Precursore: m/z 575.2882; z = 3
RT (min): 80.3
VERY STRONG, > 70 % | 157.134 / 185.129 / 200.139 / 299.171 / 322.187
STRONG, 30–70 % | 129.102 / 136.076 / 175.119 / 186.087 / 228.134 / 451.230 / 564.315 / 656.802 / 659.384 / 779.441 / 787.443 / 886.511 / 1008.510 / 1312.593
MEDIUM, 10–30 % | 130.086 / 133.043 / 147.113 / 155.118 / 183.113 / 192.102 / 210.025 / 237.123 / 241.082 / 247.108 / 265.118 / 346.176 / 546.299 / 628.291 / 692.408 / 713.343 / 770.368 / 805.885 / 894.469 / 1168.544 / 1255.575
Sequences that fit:
#1 IANLGSC(cam)NDSKLEFR [99%]
PTMs: carbamidomethylation on C7; Chemical formula: C72H118N22O25S; Error: +4.0 ppm; Cleavages seen: 14 of 14; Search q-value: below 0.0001; Species: Homo sapiens; Precursor neutral mass: 1722.843 Da
Annotation: 157.134 = a2 | 185.129 = b2 | 322.187 = y2 | 200.139 = internal NL-CO | 299.171 = b3 | 656.802 = y11++ | 564.315 = y4 | 175.119 = y1 | 779.441 = y6 | 186.087 = internal AN | 451.230 = y3 | 1312.593 = y11 | 228.134 = internal NL | 1008.510 = y8 | 546.299 = y4-H2O | 713.343 = y12++ | 1168.544 = y9 | 133.043 = imm C(cam) | 894.469 = y7 | 628.291 = y10++ | 1255.575 = y10 | 692.408 = y5 | 770.368 = y13++ | 805.885 = y14++

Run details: Sample source (organism): Homo sapiens. Sample conditions: material: reconstructed human epidermis; treatment: phthalic anhydride (13C). Protein cleavage by trypsin. Mass spectrometer used: Q Exactive HF.